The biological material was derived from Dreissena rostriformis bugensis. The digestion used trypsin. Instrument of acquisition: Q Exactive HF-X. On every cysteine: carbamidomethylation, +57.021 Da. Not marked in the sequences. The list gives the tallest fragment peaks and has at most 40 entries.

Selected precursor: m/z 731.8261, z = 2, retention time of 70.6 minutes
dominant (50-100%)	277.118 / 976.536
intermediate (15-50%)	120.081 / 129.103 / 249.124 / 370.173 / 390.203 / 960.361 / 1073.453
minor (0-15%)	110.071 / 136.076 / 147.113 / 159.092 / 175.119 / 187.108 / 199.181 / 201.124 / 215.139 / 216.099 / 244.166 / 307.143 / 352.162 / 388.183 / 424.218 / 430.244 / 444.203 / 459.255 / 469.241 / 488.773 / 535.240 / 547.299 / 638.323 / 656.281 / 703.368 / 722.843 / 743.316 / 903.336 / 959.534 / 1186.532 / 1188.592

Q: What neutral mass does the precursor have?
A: 1461.638 Da, found by subtracting 1.00728 from the m/z and multiplying the difference by 2.

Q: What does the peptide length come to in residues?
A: It has 12 residues.

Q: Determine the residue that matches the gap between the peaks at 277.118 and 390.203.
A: The peaks are 113.085 apart, matching leucine or isoleucine (L/I) with residue mass 113.084.

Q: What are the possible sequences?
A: {"FELLGCSPDHCK": "99%"}

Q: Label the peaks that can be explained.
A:
  277.118 b2
  960.361 y8
  249.124 a2
  390.203 b3
  129.103 y1-H2O
  120.081 imm F
  1073.453 y9
  444.203 y3
  656.281 y5
  743.316 y6
  110.071 imm H
  1186.532 y10
  307.143 y2
  147.113 y1
  903.336 y7

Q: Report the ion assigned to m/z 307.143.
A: m/z 307.143: y2, the last 2 residues (CK), charge 1+.

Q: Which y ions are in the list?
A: y1, y2, y3, y5, y6, y7, y8, y9 and y10.

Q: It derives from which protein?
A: Uncharacterized protein (DPMN_016745, A0A9D4NFD7, Dreissena polymorpha), residues 180 to 191; the same sequence is also encoded elsewhere (other genes: 4).

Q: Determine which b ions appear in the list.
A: b2 and b3.